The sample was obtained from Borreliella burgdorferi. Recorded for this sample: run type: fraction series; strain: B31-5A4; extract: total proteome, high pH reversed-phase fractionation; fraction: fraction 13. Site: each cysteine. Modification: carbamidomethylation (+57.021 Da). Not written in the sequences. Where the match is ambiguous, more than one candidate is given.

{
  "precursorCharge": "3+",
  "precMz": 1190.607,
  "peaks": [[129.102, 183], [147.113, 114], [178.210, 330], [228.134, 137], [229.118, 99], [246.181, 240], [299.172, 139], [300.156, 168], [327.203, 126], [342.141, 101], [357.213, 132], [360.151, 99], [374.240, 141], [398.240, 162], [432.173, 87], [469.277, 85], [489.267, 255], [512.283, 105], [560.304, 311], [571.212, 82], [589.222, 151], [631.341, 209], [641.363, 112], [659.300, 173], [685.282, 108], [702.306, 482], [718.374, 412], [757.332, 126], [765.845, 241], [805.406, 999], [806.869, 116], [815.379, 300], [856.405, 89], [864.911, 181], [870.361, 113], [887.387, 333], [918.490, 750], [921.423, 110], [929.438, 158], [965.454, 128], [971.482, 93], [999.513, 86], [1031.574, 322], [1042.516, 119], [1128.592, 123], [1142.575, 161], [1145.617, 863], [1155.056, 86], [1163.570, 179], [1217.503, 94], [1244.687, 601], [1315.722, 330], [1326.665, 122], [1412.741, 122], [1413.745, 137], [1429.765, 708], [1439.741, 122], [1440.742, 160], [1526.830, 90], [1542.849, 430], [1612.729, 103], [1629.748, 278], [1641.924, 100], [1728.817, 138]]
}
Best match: (ac)-NTTDN(deam)LNASNEANKVVEAVINAVNLISSAADQVK - 0.50; alternatively (ac)-N(deam)TTDNLNASNEANKVVEAVINAVNLISSAADQVK - 0.50
Localization is not certain.
Explained peaks (best match): y1 147.113, y2 246.181, y3 374.240, y4 489.267, y5 560.304, y6 631.341, y7 718.374, y8 805.406, y9 918.490, y10 1031.574, y11 1145.617, y12 1244.687, y13 1315.722, y14 1429.765, y15 1542.849, y16 1641.924, b8 887.387, b11 1217.503, b14^2+ 765.845, b15 1629.748, b15^2+ 815.379, b16 1728.817, b16^2+ 864.911, b17^2+ 929.438, b22^2+ 1163.570, b25^2+ 1326.665, y1-18 129.102, y3-17 357.213, y11-17 1128.592, y14-17 1412.741, b8-17 870.361, b14-17^2+ 757.332, b15-17 1612.729, b15-17^2+ 806.869, b16-17^2+ 856.405, b22-17^2+ 1155.056, internal LN 228.134, internal N(deam)L 229.118, internal LNA 299.172, internal VEA 300.156, internal VIN 327.203, internal AVIN 398.240, y14-17 13C 1413.745